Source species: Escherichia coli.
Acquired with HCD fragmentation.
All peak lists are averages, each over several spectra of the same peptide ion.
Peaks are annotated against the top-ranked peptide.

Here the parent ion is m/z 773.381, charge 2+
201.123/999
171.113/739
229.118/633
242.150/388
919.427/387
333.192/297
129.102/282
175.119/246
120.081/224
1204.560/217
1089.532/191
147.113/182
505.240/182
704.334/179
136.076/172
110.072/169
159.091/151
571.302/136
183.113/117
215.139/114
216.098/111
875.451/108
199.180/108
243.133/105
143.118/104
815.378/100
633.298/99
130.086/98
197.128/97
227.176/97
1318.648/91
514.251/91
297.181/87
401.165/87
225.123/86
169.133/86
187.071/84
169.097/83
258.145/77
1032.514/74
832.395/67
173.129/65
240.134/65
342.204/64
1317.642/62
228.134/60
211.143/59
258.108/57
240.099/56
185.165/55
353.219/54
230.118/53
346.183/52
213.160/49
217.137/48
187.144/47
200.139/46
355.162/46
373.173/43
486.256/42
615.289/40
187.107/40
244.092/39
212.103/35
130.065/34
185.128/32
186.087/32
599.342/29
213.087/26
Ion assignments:
ion	m/z
y(1)-H2O	129.10
y(1)-NH3	130.09
internal GL-CO	143.12
y(1)	147.11
immonium W	159.09
internal GL	171.11
internal QG	186.09
internal LL-CO	199.18
a(2)	201.12
internal SQ	216.10
internal LL	227.18
b(2)	229.12
b(2) iso1	230.12
internal GLS-H2O	240.13
internal GLS	258.15
y(2)	333.19
b(3)	342.20
internal DGLS	373.17
a(5)	486.26
y(4)	505.24
b(5)	514.25
y(5)-H2O	615.29
y(5)	633.30
y(6)	704.33
y(7)	832.40
y(8)	919.43
y(9)	1032.51
y(10)	1089.53
y(11)	1204.56
y(12)	1317.64
y(12) iso1	1318.65
Leading candidate: DLLDGLSQAQGDWK
P(correct): 99%
Close rivals: none close
Molecular formula: C67H104N18O24
Bonds covered: 11 of 13